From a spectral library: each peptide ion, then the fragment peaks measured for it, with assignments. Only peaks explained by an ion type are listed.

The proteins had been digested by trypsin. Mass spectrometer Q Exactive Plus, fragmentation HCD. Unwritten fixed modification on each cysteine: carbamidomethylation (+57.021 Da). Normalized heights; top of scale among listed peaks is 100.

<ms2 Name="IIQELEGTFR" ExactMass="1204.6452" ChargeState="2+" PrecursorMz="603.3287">
<mz>199.180 120.081 175.119 480.256 227.175 609.299 722.382 851.425 979.481 481.244 158.092 240.097 242.150 215.138 258.108 243.132 962.459 230.113</mz>
<y>100 84 58 41 22 21 21 19 19 17 15 14 14 13 12 11 11 9</y>
<annotation>"a2" "immonium F" "y1" "y4" "b2" "y5" "y6" "y7" "y8" "y8-H2O++" "y1-NH3" "int QE-H2O" "int IQ" "int EL-CO" "int QE" "int EL" "y8-NH3" "int QE-CO"</annotation>
</ms2>
ID confidence: 99%

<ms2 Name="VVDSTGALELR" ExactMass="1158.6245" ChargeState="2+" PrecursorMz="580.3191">
<mz>171.149 175.119 288.202 961.494 199.144 846.468 658.388 158.092</mz>
<y>100 68 32 26 25 21 18 15</y>
<annotation>"a2" "y1" "y2" "y9" "b2" "y8" "y6" "y1-NH3"</annotation>
</ms2>
ID confidence: 99%

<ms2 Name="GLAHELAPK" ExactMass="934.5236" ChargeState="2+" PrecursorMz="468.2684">
<mz>129.102 244.165 147.113 490.240 130.086 226.154 362.181 379.208 603.324 315.202 361.197 380.191 242.149 143.118 428.286 508.251 539.319</mz>
<y>100 73 40 31 31 30 23 22 16 12 11 8 7 7 7 7 6</y>
<annotation>"y1-H2O" "y2" "y1" "b5-H2O" "y1-NH3" "y2-H2O" "int HEL-H2O" "b4" "b6-H2O" "y3" "b4-H2O" "int HEL" "b3" "a2" "y4" "b5" "y5-H2O"</annotation>
</ms2>
ID confidence: 99%